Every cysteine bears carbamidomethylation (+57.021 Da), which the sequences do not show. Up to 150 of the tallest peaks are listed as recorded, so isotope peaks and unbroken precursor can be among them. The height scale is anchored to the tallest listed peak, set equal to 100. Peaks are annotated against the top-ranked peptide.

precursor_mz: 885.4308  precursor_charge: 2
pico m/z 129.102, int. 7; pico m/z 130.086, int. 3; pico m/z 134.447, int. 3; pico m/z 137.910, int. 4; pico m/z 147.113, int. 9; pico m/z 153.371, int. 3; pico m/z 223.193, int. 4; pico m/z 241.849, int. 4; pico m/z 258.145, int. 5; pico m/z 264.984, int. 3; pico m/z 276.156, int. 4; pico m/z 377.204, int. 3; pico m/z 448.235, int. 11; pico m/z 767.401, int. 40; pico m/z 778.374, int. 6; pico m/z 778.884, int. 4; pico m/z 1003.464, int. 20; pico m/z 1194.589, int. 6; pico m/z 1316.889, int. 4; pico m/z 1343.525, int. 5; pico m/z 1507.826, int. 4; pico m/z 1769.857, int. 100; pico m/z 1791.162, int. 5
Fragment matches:
m/z 129.102: y1-H2O
m/z 130.086: y1-NH3
m/z 147.113: y1
m/z 258.145: y2-H2O
m/z 276.156: y2
m/z 377.204: y3
m/z 448.235: y4
m/z 767.401: b7
m/z 778.374: y14²⁺
m/z 1003.464: y9
m/z 1769.857: parent
Best candidate: VDRDAPIPAEEEATEK
Confidence in the match: 90%
Modified residues: none | Elemental formula: C74H120N20O30 | Monoisotopic mass: 1768.8479 Da | Mass error: -0.5 ppm | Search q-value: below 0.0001 | From protein: Uncharacterized protein (NVIE_010650, A0A060HNZ6) | Precursor neutral mass: 1768.847 Da | Stretches of unproven order: V1-D2, R3-I7, P8-E12

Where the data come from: The sample comes from Nitrososphaera viennensis EN76. Recorded for this sample: strain: EN76; material: cells; treatment: copper limitation (TETA chelator); time: 13 days; extract: TRIzol protein extract. Peptides were generated by digestion with trypsin. For these measurements the instrument was Q Exactive Plus. Fragment peaks have been charge-reduced to 1+ wherever their charge could be determined.